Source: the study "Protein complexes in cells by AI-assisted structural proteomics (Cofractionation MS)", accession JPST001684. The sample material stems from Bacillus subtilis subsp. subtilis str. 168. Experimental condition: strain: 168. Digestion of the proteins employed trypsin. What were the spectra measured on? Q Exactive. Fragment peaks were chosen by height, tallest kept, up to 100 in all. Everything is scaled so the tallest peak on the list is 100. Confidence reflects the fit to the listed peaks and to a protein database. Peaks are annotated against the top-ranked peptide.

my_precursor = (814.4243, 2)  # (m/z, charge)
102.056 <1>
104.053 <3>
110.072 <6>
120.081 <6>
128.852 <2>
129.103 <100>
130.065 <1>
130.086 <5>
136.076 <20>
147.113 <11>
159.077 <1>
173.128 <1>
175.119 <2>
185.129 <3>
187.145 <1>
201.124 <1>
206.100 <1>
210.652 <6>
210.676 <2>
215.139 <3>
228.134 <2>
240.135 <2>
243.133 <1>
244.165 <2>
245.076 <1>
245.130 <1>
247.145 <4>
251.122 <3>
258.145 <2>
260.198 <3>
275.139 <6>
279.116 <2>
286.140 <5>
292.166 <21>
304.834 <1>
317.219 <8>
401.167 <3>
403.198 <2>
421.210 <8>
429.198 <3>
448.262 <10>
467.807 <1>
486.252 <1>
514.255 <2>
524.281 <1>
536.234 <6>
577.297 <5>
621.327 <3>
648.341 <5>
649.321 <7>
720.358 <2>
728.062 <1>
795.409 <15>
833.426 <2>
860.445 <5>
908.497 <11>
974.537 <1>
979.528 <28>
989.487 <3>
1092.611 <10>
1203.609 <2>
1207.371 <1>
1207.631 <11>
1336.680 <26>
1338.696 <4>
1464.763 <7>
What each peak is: 147.11 [y1]; 260.20 [y2]; 317.22 [y3]; 448.26 [y4]; 577.30 [y5]; 648.34 [y6]; 795.41 [y7]; 908.50 [y8]; 979.53 [y9]; 1092.61 [y10]; 1207.63 [y11]; 1336.68 [y12]; 1464.76 [y13]; 292.17 [b2]; 421.21 [b3]; 536.23 [b4]; 649.32 [b5]; 720.36 [b6]; 833.43 [b7]; 129.10 [y1-H2O]; 130.09 [y1-NH3]; 275.14 [b2-NH3]; 403.20 [b3-H2O]; 621.33 [a5]; 185.13 [int IA]; 240.14 [int KE-H2O]; 245.08 [int ED]; 258.15 [int KE]; 429.20 [int EDIA]; 102.06 [Imm-E]; 104.05 [Imm-M]; 120.08 [Imm-F]; 136.08 [Imm-Y]
Possible peptides:
#1 YKEDIALFAEMGLK: 99%
PTMs: none; Molecular formula: C75H118N16O22S; Calculated monoisotopic mass: 1626.8327 Da; Precursor mass error: +0.8 ppm; Protein: Aryl-phospho-beta-D-glucosidase BglA (bglA, P42973); Protein positions: 69-82; Species: Bacillus subtilis